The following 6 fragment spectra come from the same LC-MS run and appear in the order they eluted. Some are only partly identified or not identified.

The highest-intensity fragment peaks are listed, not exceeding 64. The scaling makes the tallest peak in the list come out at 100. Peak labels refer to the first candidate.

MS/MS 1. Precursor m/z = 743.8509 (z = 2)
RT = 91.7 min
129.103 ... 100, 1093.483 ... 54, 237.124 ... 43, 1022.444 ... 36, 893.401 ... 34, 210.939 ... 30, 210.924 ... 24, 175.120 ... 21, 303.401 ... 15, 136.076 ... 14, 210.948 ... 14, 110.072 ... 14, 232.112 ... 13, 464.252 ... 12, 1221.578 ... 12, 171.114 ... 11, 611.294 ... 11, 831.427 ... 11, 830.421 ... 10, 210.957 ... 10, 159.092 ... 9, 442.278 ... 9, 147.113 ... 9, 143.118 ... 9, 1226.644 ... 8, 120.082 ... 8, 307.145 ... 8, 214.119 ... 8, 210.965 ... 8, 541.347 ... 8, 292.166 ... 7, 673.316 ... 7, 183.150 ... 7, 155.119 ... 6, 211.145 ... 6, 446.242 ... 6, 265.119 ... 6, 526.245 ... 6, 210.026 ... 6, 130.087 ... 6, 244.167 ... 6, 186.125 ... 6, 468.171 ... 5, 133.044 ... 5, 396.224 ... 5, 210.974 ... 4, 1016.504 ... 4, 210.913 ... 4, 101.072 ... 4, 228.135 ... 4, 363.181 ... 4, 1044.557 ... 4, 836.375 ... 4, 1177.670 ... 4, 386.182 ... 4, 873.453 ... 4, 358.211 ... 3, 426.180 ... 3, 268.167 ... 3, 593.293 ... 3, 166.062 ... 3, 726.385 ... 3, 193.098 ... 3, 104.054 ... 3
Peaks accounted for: y_1 +R = 175.12, y_4 +GMY = 526.25, y_5 +F = 673.32, y_6 +Y = 836.38, y_7 +G = 893.40, y_8 +E = 1022.44, y_9 +A = 1093.48, y_10 +K = 1221.58, y_10++ = 611.29, b_2 +TY = 265.12, b_4 +KA = 464.25, b_5 +E = 593.29, b_4-H2O = 446.24, a_2 = 237.12, imm. M = 104.05, imm. F = 120.08, imm. Y = 136.08
Matches:
1) TYKAEGYFGMYR isolated at M+1 - 0.99
PTMs: none
Theoretical neutral mass: 1484.6758 Da
Bond coverage: 8 of 11
Stretches of unproven order: T1-Y2, G9-Y11

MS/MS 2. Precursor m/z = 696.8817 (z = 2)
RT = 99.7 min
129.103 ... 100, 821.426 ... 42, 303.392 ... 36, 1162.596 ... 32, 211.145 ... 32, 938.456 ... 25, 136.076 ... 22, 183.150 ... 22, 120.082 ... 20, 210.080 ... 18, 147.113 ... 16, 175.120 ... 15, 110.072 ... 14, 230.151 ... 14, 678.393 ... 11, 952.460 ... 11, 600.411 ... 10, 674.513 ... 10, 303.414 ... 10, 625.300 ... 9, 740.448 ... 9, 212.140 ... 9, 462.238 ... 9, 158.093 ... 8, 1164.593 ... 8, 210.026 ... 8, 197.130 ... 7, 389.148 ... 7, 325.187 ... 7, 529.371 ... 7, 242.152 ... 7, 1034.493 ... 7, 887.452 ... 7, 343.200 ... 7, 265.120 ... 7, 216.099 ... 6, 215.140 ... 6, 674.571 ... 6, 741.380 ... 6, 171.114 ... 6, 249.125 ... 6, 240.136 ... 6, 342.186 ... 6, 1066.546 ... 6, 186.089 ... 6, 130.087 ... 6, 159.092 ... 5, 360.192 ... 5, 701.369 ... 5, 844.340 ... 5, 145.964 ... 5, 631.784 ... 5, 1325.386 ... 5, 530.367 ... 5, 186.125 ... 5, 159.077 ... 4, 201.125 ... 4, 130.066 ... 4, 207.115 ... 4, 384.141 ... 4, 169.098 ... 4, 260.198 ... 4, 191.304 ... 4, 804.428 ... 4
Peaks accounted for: y_1 +K = 147.11, y_3 +WE = 462.24, y_4 +Y = 625.30, y_6 +PV = 821.43, y_7 +M = 952.46, y_9 +PL = 1162.60, b_2 +TK = 230.15, y_1-H2O = 129.10, y_1-NH3 = 130.09, b_2-H2O = 212.14, internal PLM = 342.19, internal PVY = 360.19, internal PLMPVY = 701.37, imm. Y = 136.08, imm. W = 159.09
Matches:
1) TKPLMPVYWEK isolated at M+1 - 0.99
PTMs: none
Theoretical neutral mass: 1390.7319 Da
Bond coverage: 6 of 10
Stretches of unproven order: T1-K2, P3-L4, P6-V7, W9-E10

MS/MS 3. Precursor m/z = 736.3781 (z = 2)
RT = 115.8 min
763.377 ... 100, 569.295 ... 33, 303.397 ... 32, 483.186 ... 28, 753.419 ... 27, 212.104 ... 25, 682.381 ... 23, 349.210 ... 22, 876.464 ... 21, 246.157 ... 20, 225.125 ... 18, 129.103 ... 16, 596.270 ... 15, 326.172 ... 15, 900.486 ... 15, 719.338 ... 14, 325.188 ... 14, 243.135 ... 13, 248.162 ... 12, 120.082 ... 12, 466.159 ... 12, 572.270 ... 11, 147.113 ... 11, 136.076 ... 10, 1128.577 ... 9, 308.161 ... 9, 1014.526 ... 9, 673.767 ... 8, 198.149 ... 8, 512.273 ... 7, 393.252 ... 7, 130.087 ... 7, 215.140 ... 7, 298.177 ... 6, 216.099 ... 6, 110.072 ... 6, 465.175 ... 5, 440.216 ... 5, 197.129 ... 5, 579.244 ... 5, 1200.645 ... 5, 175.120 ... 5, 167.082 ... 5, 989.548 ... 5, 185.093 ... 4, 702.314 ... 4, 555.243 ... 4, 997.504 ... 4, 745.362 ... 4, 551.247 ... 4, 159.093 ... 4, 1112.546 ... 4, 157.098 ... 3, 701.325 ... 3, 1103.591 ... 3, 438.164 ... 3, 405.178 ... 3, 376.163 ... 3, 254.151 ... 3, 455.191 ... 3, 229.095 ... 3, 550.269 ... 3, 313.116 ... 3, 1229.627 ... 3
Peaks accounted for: y_1 +K = 147.11, y_2 +T = 248.16, y_3 +T = 349.21, y_4 +Y = 512.27, y_5 +G = 569.30, y_6 +L = 682.38, y_7 +A = 753.42, y_8 +F = 900.49, y_9 +N = 1014.53, y_10 +N = 1128.58, y_11 +T = 1229.63, b_2 +[Formyl]-LT = 243.14, b_5 +TNN = 572.27, b_6 +F = 719.34, y_1-H2O = 129.10, y_1-NH3 = 130.09, y_9-NH3 = 997.50, b_2-H2O = 225.13, b_3-H2O = 326.17, b_4-H2O = 440.22, b_5-NH3 = 555.24, b_6-H2O = 701.33, b_6-NH3 = 702.31, a_2 = 215.14, internal TN = 216.10, internal NN = 229.10, internal NNF = 376.16, imm. F = 120.08, imm. Y = 136.08
Matches:
1) [Formyl]-LTTNNFALGYTTK - 0.85
PTMs: formylation on the N-terminus
Theoretical neutral mass: 1470.7355 Da
Bond coverage: 11 of 12
Stretches of unproven order: L1-T2

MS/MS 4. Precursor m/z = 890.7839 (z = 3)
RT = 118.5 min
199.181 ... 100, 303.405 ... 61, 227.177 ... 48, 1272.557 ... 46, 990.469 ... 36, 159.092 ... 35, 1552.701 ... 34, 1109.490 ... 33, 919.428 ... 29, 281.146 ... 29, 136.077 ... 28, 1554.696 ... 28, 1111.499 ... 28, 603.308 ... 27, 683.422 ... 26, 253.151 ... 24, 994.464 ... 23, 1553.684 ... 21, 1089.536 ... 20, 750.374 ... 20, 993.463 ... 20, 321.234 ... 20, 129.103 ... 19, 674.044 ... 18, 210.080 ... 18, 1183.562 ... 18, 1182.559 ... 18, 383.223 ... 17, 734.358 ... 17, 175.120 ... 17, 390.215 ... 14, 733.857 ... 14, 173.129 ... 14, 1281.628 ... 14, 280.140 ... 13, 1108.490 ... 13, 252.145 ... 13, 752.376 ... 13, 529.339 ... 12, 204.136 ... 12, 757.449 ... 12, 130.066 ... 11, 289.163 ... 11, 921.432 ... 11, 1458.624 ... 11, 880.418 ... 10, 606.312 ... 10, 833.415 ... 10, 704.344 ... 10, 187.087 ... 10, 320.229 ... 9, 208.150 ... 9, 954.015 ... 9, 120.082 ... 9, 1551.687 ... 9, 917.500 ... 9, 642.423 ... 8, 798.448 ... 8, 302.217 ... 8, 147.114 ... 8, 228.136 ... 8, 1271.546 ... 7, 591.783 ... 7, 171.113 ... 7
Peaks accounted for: y_1 +K = 147.11, y_2 +G = 204.14, y_3 +W = 390.22, y_6 +NEA = 704.34, y_8 +SQ = 919.43, y_9 +A = 990.47, y_10 +V = 1089.54, b_6 = 734.36, b_10 = 1182.56, b_10++ = 591.78, b_11 +V = 1281.63, b_13++ +QG = 733.86, y_1-H2O = 129.10, imm. Y = 136.08, imm. W = 159.09, b_10 isotope = 1183.56
Matches:
1) EHVRPDVYGEVQGLVASQNEAWGK isolated at M+2 - 0.99
PTMs: none
Theoretical neutral mass: 2667.3041 Da
Bond coverage: 11 of 23
Stretches of unproven order: E1-D6, V7-E10, Q12-G13, S17-Q18, N19-A21

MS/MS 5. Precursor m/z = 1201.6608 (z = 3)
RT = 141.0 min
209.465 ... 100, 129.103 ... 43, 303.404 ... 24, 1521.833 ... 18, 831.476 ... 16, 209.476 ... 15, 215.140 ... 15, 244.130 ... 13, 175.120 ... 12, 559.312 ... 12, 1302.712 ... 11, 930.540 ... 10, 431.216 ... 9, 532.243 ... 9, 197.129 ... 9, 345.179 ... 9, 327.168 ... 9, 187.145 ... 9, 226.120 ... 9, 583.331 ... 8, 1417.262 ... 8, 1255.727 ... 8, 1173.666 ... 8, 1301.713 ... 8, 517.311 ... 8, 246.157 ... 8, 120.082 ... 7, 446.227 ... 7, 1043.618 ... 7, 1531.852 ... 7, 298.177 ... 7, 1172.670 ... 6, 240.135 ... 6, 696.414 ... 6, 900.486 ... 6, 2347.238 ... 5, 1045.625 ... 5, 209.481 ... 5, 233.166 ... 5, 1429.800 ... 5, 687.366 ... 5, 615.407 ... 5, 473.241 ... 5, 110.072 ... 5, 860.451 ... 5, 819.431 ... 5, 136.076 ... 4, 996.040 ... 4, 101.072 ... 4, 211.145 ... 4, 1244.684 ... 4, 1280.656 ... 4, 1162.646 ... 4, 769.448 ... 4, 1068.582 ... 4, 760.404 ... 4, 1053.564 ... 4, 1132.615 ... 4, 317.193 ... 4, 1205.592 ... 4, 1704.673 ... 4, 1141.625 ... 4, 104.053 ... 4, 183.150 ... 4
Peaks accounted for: y_1 +R = 175.12, y_2 +A = 246.16, y_5 +GTI = 517.31, y_8 +SNL = 831.48, y_9 +V = 930.54, y_10 +L = 1043.62, y_11 +E = 1172.67, y_12 +E = 1301.71, y_13 +K = 1429.80, b_2 +IT = 215.14, b_4 +TD = 431.22, b_5 +K = 559.31, b_7 +PL = 769.45, b_8 +M = 900.49, b_10 +QL = 1141.63, b_2-H2O = 197.13, b_3-H2O = 298.18, a_2 = 187.15, internal TDK-H2O = 327.17, internal TDK = 345.18, internal TTDK = 446.23, internal PLMQL = 583.33, internal PLMQLI = 696.41, imm. Q = 101.07, imm. M = 104.05, y_11 isotope = 1173.67, y_12 isotope = 1302.71
Matches:
1) ITTDKPLMQLIIQDTGIGMTKEELVSNLGTIAR isolated at M+3 - 0.55
2) ITTDKPLMQLIIQ[Deamidated]DTGIGMTKEELVSNLGTIAR isolated at M+2 - 0.30
A deamidated peptide is hard to tell from a heavier isotope of the unmodified one.

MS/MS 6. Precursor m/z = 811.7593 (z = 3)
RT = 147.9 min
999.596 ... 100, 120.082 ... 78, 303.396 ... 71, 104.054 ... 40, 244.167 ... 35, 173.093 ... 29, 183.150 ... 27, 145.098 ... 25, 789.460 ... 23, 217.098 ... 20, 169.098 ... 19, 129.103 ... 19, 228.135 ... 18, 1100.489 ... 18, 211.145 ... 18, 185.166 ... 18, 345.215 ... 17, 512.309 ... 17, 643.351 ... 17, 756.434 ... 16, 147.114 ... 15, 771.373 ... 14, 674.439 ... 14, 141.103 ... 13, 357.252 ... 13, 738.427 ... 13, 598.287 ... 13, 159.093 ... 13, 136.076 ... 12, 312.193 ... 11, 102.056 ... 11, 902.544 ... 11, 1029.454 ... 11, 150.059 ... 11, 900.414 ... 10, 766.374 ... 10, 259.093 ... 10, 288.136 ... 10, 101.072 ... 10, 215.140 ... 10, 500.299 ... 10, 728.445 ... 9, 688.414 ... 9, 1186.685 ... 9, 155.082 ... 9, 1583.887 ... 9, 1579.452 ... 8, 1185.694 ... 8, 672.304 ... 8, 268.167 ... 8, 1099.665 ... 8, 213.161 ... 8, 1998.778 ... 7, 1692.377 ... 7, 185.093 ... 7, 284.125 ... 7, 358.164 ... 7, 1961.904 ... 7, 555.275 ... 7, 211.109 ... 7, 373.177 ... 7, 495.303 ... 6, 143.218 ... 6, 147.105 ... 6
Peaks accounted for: y_1 +K = 147.11, y_2 +P = 244.17, y_3 +L = 357.25, y_6 +SLM = 688.41, y_7 +T = 789.46, y_8 +L = 902.54, y_9 +P = 999.60, y_9++ = 500.30, y_11 +SV = 1185.69, b_2 +LN = 228.14, b_5 +WEE = 672.30, b_6 +V = 771.37, b_7 +E = 900.41, b_8 +E = 1029.45, b_9 +A = 1100.49, y_1-H2O = 129.10, b_2-NH3 = 211.11, internal PL-CO = 183.15, internal PL = 211.15, internal LT = 215.14, internal EE = 259.09, internal PLT = 312.19, internal EEV = 358.16, internal PLTSL = 512.31, internal PLTSLM = 643.35, imm. E = 102.06, imm. M = 104.05, imm. F = 120.08, imm. W = 159.09
Matches:
1) LNWEEVEEAFSVPLTSLMLPK isolated at M+1 - 0.99
PTMs: none
Theoretical neutral mass: 2431.2345 Da
Bond coverage: 14 of 20
Stretches of unproven order: L1-N2, W3-E5, S11-V12, S16-M18

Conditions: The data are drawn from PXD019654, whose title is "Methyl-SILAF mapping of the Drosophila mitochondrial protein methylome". Sample species: Drosophila melanogaster. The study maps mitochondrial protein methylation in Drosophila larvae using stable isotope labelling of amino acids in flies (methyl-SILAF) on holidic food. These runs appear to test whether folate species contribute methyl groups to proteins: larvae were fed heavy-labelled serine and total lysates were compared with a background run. enzyme=trypsin. Fragmentation by HCD.